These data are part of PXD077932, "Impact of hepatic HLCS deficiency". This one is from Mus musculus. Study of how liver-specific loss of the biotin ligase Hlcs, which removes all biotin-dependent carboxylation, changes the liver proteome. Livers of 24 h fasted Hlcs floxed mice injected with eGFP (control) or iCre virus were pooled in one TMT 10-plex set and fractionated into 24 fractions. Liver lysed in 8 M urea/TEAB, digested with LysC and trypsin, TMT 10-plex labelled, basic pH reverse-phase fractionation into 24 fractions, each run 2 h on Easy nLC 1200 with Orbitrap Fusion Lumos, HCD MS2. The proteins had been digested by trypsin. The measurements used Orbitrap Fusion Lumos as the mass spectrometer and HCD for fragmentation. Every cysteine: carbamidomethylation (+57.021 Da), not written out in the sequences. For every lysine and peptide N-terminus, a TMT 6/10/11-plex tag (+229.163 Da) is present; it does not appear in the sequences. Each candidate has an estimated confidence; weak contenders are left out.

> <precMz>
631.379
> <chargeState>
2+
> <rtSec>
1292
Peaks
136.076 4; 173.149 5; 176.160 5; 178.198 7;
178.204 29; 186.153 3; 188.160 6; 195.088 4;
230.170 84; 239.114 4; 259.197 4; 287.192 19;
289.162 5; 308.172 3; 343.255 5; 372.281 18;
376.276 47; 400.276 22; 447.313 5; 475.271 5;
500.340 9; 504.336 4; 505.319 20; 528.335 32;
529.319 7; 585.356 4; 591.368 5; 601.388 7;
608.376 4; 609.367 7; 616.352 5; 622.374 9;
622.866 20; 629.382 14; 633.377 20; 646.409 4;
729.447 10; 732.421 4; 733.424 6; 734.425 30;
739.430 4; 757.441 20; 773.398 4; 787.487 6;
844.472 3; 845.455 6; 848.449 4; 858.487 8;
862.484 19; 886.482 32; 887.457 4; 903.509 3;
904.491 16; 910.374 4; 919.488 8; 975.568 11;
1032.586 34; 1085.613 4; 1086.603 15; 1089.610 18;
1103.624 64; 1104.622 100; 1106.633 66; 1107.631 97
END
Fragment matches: whole tag at 230.170; a(1)+ at 259.197; b(1)+ at 287.192; a(2)+ at 372.281; y(1)+ at 376.276; b(2)+ at 400.276; a(3)+ at 500.340; y(2)+ at 505.319; b(3)+ at 528.335; a(4)+ at 601.388; y(3)-NH3+ at 616.352; precursor-H2O++ at 622.374; precursor-NH3++ at 622.866; b(4)+ at 629.382; y(3)+ at 633.377; a(5)+ at 729.447; y(4)+ at 734.425; b(5)-H2O+ at 739.430; b(5)+ at 757.441; y(5)-H2O+ at 844.472; y(5)-NH3+ at 845.455; a(6)+ at 858.487; y(5)+ at 862.484; b(6)+ at 886.482; y(6)+ at 975.568
Call: GLQTQEK
Confidence in the match: 0.99
Close rivals: -
Mods: only the fixed ones
Matched intensity: 45%
Backbone bonds with an ion: 6 of 6
Protein match: LYR motif-containing protein 1 (Lyrm1, Q9CQB7)
Observed mass: 1260.743 Da
Residues whose order the peaks leave open: none